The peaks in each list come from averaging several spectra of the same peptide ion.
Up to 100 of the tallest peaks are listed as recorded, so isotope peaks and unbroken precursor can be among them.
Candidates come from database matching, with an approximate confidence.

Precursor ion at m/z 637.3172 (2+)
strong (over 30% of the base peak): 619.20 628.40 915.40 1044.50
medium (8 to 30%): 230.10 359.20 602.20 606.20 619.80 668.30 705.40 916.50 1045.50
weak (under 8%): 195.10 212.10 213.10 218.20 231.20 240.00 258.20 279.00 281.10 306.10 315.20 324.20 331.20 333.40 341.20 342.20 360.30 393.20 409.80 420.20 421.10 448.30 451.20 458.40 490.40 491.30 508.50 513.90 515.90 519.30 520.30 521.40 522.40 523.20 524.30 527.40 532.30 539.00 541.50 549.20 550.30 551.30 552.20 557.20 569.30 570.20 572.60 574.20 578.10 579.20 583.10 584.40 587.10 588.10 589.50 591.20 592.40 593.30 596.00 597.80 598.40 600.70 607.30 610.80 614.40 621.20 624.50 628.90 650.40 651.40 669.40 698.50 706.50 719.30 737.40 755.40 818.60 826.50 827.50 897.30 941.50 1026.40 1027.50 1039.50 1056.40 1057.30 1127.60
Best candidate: TQEPIVSADDAK (prob. 99%)
Formula: C53H88N14O22
Share of listed intensity explained: 65%
Backbone bonds with an ion: 8 of 11
Source protein: Cytochrome b-c1 complex subunit 6 (qcr6, O42932)
Location: 67-78
Species: Schizosaccharomyces pombe
Labelled peaks:
213.10	b2-NH3
230.10	b2
341.20	b3-H2O
342.20	b3-NH3
359.20	b3
360.30	b3 iso1
448.30	y4
519.30	y5
520.30	y5 iso1
569.30	b5
570.20	b5 iso1
606.20	y6
607.30	y6 iso1
628.40	p-H2O^2
650.40	b6-H2O
668.30	b6
669.40	b6 iso1
705.40	y7
706.50	y7 iso1
755.40	b7
818.60	y8
915.40	y9
916.50	y9 iso1
1026.40	y10-H2O
1044.50	y10
1045.50	y10 iso1
1056.40	b10
1057.30	b10 iso1

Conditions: The specimen is from Schizosaccharomyces pombe. Fragment ions were generated by CID. Fragments were measured at unit resolution, so match them within 0.5 m/z.